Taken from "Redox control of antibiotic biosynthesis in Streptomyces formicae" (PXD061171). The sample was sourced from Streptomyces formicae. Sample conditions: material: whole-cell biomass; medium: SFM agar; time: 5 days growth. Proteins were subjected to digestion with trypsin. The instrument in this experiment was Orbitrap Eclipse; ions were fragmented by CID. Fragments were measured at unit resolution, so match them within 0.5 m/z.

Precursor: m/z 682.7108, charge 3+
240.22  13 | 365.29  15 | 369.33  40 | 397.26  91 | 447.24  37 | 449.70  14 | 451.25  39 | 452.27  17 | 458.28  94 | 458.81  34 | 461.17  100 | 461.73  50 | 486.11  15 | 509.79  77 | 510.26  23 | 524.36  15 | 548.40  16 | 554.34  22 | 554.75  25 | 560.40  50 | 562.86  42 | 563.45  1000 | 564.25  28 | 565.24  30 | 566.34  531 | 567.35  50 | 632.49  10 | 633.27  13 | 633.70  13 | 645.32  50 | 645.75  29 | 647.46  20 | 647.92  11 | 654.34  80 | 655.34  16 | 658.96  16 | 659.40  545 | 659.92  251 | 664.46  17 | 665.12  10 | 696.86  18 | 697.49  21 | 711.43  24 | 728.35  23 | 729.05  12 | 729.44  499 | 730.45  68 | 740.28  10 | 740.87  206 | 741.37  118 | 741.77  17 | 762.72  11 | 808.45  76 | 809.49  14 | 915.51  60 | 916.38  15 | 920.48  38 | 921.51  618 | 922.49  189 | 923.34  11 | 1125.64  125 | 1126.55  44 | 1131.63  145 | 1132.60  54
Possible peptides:
1. (+304.21)-DSFPGIPLWYN(+0.98)K(+304.21) [98%]
Calculated mass: 2045.1119 Da
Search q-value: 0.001
From protein: Dipeptide-binding ABC transporter, periplasmic substrate-binding component (KY5_5211, A0A291QEU3)
Organism: Streptomyces formicae
Observed mass: 2045.111 Da
Annotation: 451.25 = y1 | 566.34 = y2 | 729.44 = y3 | 915.51 = y4 | 458.28 = y4(2+) | 1125.64 = y6 | 563.45 = y6(2+) | 654.34 = b3 | 808.45 = b5 | 921.51 = b6 | 461.17 = b6(2+) | 509.79 = b7(2+) | 1131.63 = b8 | 659.40 = b9(2+) | 740.87 = b10(2+) | 711.43 = y3-H2O | 567.35 = y2 13C | 655.34 = b3 13C | 730.45 = y3 13C | 809.49 = b5 13C | 916.38 = y4 13C | 922.49 = b6 13C | 1126.55 = y6 13C | 1132.60 = b8 13C